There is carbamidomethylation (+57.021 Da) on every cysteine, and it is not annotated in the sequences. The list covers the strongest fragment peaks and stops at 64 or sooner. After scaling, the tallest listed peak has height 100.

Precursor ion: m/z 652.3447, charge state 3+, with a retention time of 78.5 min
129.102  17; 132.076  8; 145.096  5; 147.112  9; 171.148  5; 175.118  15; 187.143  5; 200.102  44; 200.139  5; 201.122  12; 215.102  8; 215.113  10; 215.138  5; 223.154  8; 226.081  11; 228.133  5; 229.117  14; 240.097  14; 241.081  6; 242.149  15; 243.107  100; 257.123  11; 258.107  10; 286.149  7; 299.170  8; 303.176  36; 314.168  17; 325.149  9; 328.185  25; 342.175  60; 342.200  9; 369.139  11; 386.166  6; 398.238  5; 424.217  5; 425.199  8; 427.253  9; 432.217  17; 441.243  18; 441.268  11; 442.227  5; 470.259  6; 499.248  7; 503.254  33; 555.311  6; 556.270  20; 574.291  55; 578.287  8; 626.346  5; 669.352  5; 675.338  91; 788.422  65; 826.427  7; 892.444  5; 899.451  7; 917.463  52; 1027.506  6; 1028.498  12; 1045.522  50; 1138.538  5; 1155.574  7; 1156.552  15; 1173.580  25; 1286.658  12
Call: [Carbamyl]-AQVVDLLQQELTAAEQR
Confidence in the match: 99%
Chemical formula: C82H139N25O30; Error: +0.2 ppm; Intensity explained: 85%; Protein: Golgin subfamily B member 1 (GOLGB1, Q14789); Organism: Homo sapiens
Fragment ions: 175.118 y1; 303.176 y2; 432.217 y3; 503.254 y4; 574.291 y5; 675.338 y6; 788.422 y7; 917.463 y8; 1045.522 y9; 1173.580 y10; 1286.658 y11; 243.107 b2; 342.175 b3; 441.243 b4; 556.270 b5; 669.352 b6; 286.149 y2-NH3; 899.451 y8-H2O; 1027.506 y9-H2O; 1028.498 y9-NH3; 1155.574 y10-H2O; 1156.552 y10-NH3; 578.287 y10-H2O++; 226.081 b2-NH3; 325.149 b3-NH3; 424.217 b4-NH3; 215.113 a2; 187.143 internal LT-CO; 200.139 internal QV-CO; 201.122 internal DL-CO; 215.102 internal VD; 215.138 internal LT; 228.133 internal QV; 229.117 internal DL; 240.097 internal QE-H2O; 242.149 internal LQ; 257.123 internal QQ; 258.107 internal QE; 314.168 internal VVD; 328.185 internal VDL; 342.200 internal DLL; 386.166 internal QQE; 427.253 internal VVDL; 441.268 internal VDLL; 442.227 internal QVVD; 470.259 internal DLLQ; 499.248 internal LQQE

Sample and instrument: The sample was prepared from Homo sapiens. Sample details: clinical group: histologically normal; time: fetal; material: testis; extract: basic reversed-phase peptide fractionation; method: basic reversed-phase fractionation, LTQ Orbitrap Elite; fraction: 09. Digested with trypsin. Method used for fragmentation: HCD.